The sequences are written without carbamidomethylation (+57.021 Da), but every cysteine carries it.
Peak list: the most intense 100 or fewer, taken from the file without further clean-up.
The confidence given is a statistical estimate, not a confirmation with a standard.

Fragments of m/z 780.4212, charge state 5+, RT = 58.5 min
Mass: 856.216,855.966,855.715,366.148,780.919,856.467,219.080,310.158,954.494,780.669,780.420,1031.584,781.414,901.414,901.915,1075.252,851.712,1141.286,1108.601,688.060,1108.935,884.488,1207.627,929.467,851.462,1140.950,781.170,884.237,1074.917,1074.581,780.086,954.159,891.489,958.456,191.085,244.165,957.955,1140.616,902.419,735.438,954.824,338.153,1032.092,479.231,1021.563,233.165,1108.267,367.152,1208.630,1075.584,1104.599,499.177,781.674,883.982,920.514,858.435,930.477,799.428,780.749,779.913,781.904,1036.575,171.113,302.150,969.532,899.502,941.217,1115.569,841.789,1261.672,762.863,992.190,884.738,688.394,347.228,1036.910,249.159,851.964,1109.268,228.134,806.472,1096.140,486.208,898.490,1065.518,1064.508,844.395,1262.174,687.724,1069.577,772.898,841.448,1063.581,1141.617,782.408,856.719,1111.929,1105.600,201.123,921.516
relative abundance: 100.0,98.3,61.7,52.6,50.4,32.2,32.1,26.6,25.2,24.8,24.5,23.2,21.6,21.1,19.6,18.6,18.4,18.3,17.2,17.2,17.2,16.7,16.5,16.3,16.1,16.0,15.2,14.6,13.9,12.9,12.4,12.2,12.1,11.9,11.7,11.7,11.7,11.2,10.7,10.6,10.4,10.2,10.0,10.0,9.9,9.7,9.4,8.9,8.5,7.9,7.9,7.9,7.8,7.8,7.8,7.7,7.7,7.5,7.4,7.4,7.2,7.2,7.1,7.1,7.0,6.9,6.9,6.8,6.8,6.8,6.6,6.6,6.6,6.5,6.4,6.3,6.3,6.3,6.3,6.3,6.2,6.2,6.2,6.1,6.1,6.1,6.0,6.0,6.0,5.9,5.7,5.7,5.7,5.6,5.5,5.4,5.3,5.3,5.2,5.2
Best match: M(ox)AFLPTDGNDAQSSKKQLILARSVLEVAVEHSVLSK
Posterior probability: 0.90
Calculated monoisotopic mass: 3897.0670 Da; Precursor error: +0.7 ppm; Matched intensity: 25%; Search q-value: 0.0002; From protein: 26S proteasome non-ATPase regulatory subunit 8 (Rpn12, Q9V436); Residues: 39-74
What each peak is: y3 347.228, y7 799.428, y8 898.490, y9 969.532, y20^2 1096.140, y30^3 1074.581, y31^3 1108.267, y32^3 1140.616, b2 219.080, b3 366.148, b4 479.231, b3-CH4SO 302.150, a2 191.085, a3 338.153, prec^5 780.420, b3+i 367.152, y30^3+i 1074.917, y30^3+2i 1075.252, y30^3+3i 1075.584, y31^3+i 1108.601, y31^3+2i 1108.935, y31^3+3i 1109.268, y32^3+i 1140.950, y32^3+2i 1141.286, y32^3+3i 1141.617

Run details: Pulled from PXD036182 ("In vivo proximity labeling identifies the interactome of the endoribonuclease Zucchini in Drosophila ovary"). The sample was sourced from Drosophila melanogaster. Experimental condition: material: ovary; genotype: transgenic Zucchini-TurboID; treatment: bait: Zucchini-TurboID; extract: streptavidin-enriched biotinylated peptides. Proteolysis: trypsin. Acquired on Orbitrap Eclipse with HCD.